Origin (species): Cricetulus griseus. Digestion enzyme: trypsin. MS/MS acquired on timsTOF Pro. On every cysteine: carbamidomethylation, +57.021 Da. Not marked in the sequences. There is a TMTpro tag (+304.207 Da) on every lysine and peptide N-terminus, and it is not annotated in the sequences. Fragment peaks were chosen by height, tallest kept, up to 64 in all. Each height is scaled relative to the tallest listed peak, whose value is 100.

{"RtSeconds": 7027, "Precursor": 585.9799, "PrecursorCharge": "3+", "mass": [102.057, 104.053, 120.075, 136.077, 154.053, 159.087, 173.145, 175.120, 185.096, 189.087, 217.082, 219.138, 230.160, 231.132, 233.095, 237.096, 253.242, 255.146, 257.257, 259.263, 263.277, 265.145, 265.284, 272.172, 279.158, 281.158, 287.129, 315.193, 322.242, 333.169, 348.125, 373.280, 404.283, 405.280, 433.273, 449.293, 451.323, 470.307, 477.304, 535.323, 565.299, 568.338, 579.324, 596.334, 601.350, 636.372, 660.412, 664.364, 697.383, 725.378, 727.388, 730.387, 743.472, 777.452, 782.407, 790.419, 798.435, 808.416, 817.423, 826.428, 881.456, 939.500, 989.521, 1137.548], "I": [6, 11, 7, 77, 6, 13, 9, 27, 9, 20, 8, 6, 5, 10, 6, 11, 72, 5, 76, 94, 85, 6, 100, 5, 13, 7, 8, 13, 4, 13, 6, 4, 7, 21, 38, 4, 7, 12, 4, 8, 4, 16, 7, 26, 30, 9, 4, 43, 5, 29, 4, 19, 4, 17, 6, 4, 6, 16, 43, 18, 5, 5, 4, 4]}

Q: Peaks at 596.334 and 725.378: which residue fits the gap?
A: With a residue mass of 129.043, glutamate (E) matches the gap of 129.044.

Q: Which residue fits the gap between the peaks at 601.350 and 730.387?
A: They sit 129.037 apart, and that matches glutamate (E) (residue mass 129.043).

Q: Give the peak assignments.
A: y(1) at 175.120, y(2) at 272.172, y(4) at 470.307, y(5) at 601.350, y(6) at 730.387, y(7) at 817.423, b(1) at 433.273, b(2) at 596.334, b(3) at 725.378, b(4) at 826.428, b(5) at 939.500, y(2)-NH3 at 255.146, b(4)-H2O at 808.416, a(1) at 405.280, a(2) at 568.338, a(3) at 697.383, a(4) at 798.435, internal SEM at 348.125, imm M at 104.053, imm Y at 136.077

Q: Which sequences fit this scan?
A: QYETLSEMVVPR [near certain, 99%]

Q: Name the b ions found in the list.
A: b1, b2, b3, b4 and b5.

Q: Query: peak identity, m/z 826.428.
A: m/z 826.428 is labelled b(4), which refers to the first 4 residues (QYET), charge 1+.